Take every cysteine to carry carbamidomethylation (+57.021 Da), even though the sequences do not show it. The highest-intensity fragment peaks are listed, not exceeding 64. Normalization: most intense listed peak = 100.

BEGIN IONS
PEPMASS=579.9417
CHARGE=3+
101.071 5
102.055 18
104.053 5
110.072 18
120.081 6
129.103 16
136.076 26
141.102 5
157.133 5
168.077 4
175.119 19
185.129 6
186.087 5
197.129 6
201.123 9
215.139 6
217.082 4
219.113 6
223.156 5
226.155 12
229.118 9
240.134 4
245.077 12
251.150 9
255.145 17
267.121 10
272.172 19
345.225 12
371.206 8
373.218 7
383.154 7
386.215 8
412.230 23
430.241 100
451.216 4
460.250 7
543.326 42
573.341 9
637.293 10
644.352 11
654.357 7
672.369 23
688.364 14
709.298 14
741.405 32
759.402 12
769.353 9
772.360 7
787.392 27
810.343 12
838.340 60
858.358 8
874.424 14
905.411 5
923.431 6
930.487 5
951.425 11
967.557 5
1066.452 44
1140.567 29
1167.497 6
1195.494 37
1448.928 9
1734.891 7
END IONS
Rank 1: YMREEELDEIGTPR
Est. probability: 99%
Modified residues: none; Chemical formula: C73H116N20O27S; Precursor mass error: -0.4 ppm; Share of listed intensity explained: 61%; Bond coverage: 10 of 13; Neutral mass: 1736.803 Da
Assignments: 175.119 -> y1; 272.172 -> y2; 373.218 -> y3; 430.241 -> y4; 543.326 -> y5; 672.369 -> y6; 787.392 -> y7; 451.216 -> b3; 709.298 -> b5; 838.340 -> b6; 951.425 -> b7; 1066.452 -> b8; 1195.494 -> b9; 255.145 -> y2-NH3; 412.230 -> y4-H2O; 654.357 -> y6-H2O; 810.343 -> a6; 923.431 -> a7; 1167.497 -> a9; 201.123 -> int(LD-CO); 217.082 -> int(DE-CO); 229.118 -> int(LD); 245.077 -> int(DE); 102.055 -> Imm-E; 104.053 -> Imm-M; 136.076 -> Imm-Y

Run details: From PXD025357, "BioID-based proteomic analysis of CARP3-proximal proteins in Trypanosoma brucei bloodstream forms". Sampled organism(s): Trypanosoma brucei. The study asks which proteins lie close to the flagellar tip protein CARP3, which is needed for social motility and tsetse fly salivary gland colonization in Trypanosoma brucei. Conditions of this sample: material: cells; time: bloodstream form. Digestion enzyme: trypsin. MS used: Q Exactive. Peaks come from MaxQuant's processed lists, in which most multiply charged fragments are given as 1+.